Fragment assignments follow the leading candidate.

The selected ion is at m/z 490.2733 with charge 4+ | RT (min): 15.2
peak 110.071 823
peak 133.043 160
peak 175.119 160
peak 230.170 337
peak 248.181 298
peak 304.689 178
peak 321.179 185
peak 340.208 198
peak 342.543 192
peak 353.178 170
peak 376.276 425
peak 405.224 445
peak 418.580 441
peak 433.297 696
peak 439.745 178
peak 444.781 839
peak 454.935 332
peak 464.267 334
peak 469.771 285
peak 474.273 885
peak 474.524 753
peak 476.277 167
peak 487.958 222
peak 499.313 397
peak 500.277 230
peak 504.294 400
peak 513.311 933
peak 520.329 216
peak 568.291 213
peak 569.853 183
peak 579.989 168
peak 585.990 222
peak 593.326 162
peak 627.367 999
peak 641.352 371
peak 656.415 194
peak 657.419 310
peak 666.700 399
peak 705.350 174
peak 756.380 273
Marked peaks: 175.119 is y(1) +R, 568.291 is y(4) +VM[Oxidation]F, 705.350 is y(5) +H, 353.178 is y(5)²⁺, 444.781 is b(4)²⁺, 513.311 is b(5)²⁺ +H, 342.543 is b(5)³⁺, 569.853 is b(6)²⁺ +L, 627.367 is b(7)²⁺ +D, 418.580 is b(7)³⁺, 464.267 is b(8)³⁺ +H, 405.224 is y(3)-CH4SO, 504.294 is y(4)-CH4SO, 641.352 is y(5)-CH4SO, 321.179 is y(5)-CH4SO²⁺, 756.380 is y(6)-CH4SO, 474.273 is parent-CH4SO⁴⁺, 110.071 is H immonium, 230.170 is cleaved tag, 474.524 is parent-CH4SO⁴⁺+i
Matches:
* [TMT6plex]-TK[TMT6plex]AEHLDHVM[Oxidation]FR, 99%
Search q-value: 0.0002
Source protein: Phosphoacetylglucosamine mutase (PGM3, O95394)
Measured neutral mass: 1957.064 Da
Order not shown by the fragments: T1-E4, V9-F11

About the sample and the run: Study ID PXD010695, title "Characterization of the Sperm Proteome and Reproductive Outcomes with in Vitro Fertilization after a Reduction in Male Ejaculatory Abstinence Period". Sample organism: Homo sapiens. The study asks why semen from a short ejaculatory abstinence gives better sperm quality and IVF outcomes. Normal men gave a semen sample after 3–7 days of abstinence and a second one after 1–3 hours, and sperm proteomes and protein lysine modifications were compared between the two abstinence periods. Sample conditions: material: sperm from semen; clinical group: normal. Proteolysis: trypsin. Fragmentation was carried out by HCD, with Orbitrap Fusion as the instrument.